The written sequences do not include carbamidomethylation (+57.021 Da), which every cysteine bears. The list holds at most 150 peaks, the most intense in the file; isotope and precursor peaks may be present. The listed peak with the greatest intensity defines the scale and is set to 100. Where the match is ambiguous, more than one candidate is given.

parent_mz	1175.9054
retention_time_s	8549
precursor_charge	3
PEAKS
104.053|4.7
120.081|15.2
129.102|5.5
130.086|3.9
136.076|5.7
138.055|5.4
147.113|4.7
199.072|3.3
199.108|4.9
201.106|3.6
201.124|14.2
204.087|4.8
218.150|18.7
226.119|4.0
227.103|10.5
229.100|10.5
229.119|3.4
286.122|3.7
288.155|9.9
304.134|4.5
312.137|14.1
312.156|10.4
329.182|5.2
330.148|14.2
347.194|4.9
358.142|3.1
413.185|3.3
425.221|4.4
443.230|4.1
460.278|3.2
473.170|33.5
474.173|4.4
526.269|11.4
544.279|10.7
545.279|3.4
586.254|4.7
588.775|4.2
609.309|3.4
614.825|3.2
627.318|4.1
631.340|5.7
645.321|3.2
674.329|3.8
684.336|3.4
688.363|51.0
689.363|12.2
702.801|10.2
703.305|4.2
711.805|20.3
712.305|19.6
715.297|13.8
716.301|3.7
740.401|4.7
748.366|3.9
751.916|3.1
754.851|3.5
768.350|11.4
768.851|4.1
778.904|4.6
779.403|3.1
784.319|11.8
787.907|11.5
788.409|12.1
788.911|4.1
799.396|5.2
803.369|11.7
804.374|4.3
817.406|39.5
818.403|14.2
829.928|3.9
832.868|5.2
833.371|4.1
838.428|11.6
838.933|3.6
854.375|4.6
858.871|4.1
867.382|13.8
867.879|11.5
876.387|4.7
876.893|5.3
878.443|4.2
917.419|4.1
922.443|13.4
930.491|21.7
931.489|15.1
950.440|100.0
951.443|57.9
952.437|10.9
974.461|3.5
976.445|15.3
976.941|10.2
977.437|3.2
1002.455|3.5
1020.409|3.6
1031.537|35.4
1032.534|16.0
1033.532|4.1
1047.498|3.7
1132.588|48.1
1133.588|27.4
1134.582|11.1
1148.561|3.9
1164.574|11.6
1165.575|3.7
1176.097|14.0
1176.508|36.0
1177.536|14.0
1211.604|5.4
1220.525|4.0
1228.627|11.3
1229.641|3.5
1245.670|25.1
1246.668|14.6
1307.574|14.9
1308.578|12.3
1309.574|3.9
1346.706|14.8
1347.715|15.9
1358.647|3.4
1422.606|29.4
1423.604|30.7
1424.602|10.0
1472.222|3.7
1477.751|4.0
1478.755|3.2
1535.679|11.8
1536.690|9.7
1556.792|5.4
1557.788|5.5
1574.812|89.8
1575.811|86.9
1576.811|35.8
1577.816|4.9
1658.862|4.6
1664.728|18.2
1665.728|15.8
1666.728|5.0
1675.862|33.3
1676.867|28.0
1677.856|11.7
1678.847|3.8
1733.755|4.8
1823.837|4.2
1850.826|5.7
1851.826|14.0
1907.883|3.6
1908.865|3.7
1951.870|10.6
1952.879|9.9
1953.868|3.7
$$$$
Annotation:
147.113,y1
218.150,y2
347.194,y3
460.278,y4
631.340,y6
688.363,y7
817.406,y8
930.491,y9
1031.537,y10
1132.588,y11
1245.670,y12
1346.706,y13
1477.751,y14
1574.812,y15
787.907,y15²⁺
1675.862,y16
838.428,y16²⁺
304.134,b3
674.329,b6
803.369,b7
950.440,b8
1047.498,b9
588.775,b10²⁺
1307.574,b11
1422.606,b12
711.805,b12²⁺
1535.679,b13
768.350,b13²⁺
1664.728,b14
832.868,b14²⁺
876.387,b15²⁺
1850.826,b16
1951.870,b17
976.445,b17²⁺
129.102,y1-H2O
130.086,y1-NH3
201.124,y2-NH3
329.182,y3-H2O
799.396,y8-H2O
1228.627,y12-NH3
614.825,y12-NH3²⁺
1556.792,y15-H2O
778.904,y15-H2O²⁺
829.928,y16-NH3²⁺
286.122,b3-H2O
702.801,b12-H2O²⁺
1733.755,b15-H2O
867.382,b15-H2O²⁺
917.419,b16-NH3²⁺
922.443,a8
199.108,internal-TP
201.106,internal-PM-CO
227.103,internal-PE
229.100,internal-PM
229.119,internal-N[Deamidated]L
288.155,internal-SVT
312.137,internal-TPM-H2O
330.148,internal-TPM
358.142,internal-PEM
443.230,internal-PMTL
473.170,internal-PEMN[Deamidated]
544.279,internal-PMTLT
586.254,internal-PEMN[Deamidated]L
715.297,internal-PEMN[Deamidated]LE
104.053,Imm-M
120.081,Imm-F
474.173,internal-PEMN[Deamidated]+i
545.279,internal-PMTLT+i
689.363,y7+i
703.305,b12-H2O²⁺+i
712.305,b12²⁺+i
716.301,internal-PEMN[Deamidated]LE+i
768.851,b13²⁺+i
779.403,y15-H2O²⁺+i
788.409,y15²⁺+i
788.911,y15²⁺+2i
804.374,b7+i
818.403,y8+i
833.371,b14²⁺+i
838.933,y16²⁺+i
867.879,b15-H2O²⁺+i
876.893,b15²⁺+i
931.489,y9+i
951.443,b8+i
976.941,b17²⁺+i
977.437,b17²⁺+2i
1032.534,y10+i
1033.532,y10+2i
1133.588,y11+i
1134.582,y11+2i
1229.641,y12-NH3+i
1246.668,y12+i
1308.578,b11+i
1309.574,b11+2i
1347.715,y13+i
1423.604,b12+i
1424.602,b12+2i
1478.755,y14+i
1536.690,b13+i
1557.788,y15-H2O+i
1575.811,y15+i
1576.811,y15+2i
1577.816,y15+3i
1665.728,b14+i
1666.728,b14+2i
1676.867,y16+i
1952.879,b17+i
1953.868,b17+2i
Top candidate: AMTVDREFPEMN[Deamidated]LESVTPMTLTTLEGGNLEAK
Estimated confidence: very high
Calculated mass: 3524.6725 Da; Protein: Lipocalin-1 (LCN1, P31025); Position in protein: 39-70; Stretches of unproven order: A1-T3, V4-R6, G27-N28

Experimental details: The sample was sourced from Homo sapiens. Sample conditions: material: stimulated saliva; extract: LysC and trypsin digest; method: nano-LC C18 reversed phase, Q Exactive HF, top12 DDA HCD. Digestion protease: trypsin. Fragmentation mode: HCD.